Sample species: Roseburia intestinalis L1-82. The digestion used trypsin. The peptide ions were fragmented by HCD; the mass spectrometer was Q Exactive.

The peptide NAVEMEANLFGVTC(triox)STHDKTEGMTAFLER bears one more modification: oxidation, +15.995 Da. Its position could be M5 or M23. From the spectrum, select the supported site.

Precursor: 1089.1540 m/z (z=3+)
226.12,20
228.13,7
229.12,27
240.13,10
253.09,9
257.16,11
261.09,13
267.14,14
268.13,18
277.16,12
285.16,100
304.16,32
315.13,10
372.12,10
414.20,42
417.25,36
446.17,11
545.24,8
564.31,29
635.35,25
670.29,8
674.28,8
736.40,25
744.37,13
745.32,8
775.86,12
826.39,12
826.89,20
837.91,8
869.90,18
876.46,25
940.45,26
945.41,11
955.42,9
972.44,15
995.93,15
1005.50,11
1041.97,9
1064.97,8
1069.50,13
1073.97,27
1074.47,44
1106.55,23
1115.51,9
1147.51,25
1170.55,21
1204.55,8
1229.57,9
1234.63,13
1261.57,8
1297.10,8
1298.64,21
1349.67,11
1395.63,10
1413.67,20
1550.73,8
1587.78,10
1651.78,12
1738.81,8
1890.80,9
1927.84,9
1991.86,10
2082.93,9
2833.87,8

The ions y8 at 940.45, y19²⁺ at 1073.97 and y20²⁺ at 1147.51 fit M23 and not M5. The answer is M23, corresponding to NAVEMEANLFGVTC(triox)STHDKTEGM(ox)TAFLER.

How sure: 0.90
Peak identities: b3 (285.16); y19²⁺ isotope (1074.47); b4 (414.20); y3 (417.25); y2 (304.16); y4 (564.31); int(VE) (229.12); y19²⁺ (1073.97); y8 (940.45); y6 (736.40); y20²⁺ (1147.51); y8-CH4SO (876.46); y5 (635.35); y10-CH4SO (1106.55); y11 (1298.64); y10 (1170.55); y14²⁺ isotope (826.89); y12 (1413.67); y15²⁺ (869.90); b3-NH3 (268.13); y17²⁺ (995.93); b9 (972.44); b3-H2O (267.14); int(EM) (261.09); y9 (1069.50); y14 (1651.78); y13²⁺ (775.86); y14²⁺ (826.39); y12-CH4SO (1349.67); y9-CH4SO (1005.50); int(MEAN) (446.17); y16²⁺ (945.41); a3 (257.16); int(EAN) (315.13); y14-CH4SO (1587.78); y19-CH4SO²⁺ (1041.97); y20-CH4SO²⁺ (1115.51); int(HD) (253.09); y19-CH4SO (2082.93); b9-NH3 (955.42); b6 (674.28); y15-CH4SO²⁺ (837.91); y19-H2O²⁺ (1064.97); y15 (1738.81); y13 (1550.73); b7 (745.32); b5 (545.24); int(NL) (228.13)